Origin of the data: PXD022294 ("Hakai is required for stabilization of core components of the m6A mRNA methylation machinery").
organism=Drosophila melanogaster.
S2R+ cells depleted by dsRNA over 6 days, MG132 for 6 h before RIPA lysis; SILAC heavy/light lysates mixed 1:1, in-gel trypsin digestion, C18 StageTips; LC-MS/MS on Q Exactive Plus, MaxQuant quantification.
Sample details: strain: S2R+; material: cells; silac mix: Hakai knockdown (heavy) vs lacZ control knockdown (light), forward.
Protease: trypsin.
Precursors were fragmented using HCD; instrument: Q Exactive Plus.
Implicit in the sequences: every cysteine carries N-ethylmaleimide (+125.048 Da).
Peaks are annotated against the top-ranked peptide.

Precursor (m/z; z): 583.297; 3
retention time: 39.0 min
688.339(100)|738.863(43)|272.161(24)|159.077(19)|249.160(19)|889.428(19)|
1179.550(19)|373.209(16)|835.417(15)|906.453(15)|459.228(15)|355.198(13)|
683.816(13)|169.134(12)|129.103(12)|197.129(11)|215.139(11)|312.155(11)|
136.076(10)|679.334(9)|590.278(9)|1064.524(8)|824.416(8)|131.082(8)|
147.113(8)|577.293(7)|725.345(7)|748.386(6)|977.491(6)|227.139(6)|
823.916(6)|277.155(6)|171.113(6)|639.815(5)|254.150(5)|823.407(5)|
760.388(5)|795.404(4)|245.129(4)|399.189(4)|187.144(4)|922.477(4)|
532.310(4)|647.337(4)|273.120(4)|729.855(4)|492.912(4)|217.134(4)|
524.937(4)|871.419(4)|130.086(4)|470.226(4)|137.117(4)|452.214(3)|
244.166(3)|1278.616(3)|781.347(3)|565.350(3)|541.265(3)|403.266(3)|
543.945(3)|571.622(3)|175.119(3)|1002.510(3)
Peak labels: 129.103 (y1-H2O), 130.086 (y1-NH3), 131.082 (a2), 147.113 (y1), 159.077 (b2), 169.134 (int PV-CO), 171.113 (int GL), 187.144 (int LT-CO), 197.129 (int PV), 215.139 (int LT), 244.166 (a3), 254.150 (b3-H2O), 272.161 (b3), 312.155 (int PVD), 355.198 (b4-H2O), 373.209 (b4), 399.189 (int PVDS), 403.266 (y3), 470.226 (int PVDSA), 492.912 (y14 3+), 532.310 (y4), 541.265 (int PVDSAA), 577.293 (precursor-H2O 3+), 590.278 (y11 2+), 639.815 (y12 2+), 647.337 (y5), 679.334 (y13-H2O 2+), 688.339 (y13 2+), 729.855 (y14-H2O 2+), 738.863 (y14 2+), 748.386 (y6), 795.404 (y15 2+), 823.916 (y16 2+), 824.416 (b9-H2O), 835.417 (y7), 889.428 (y8-NH3), 906.453 (y8), 977.491 (y9), 1064.524 (y10), 1179.550 (y11), 1278.616 (y12)
Proposed sequence: TGLTPVDSAASTDEQKK
Match probability: 0.99
Formula: C72H122N20O30
Calculated mass: 1746.8636 Da
Bonds covered: 15 of 16
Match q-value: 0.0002
Source protein: GH11341p (Rpn5, Q9V3Z4)
Measured neutral mass: 1746.869 Da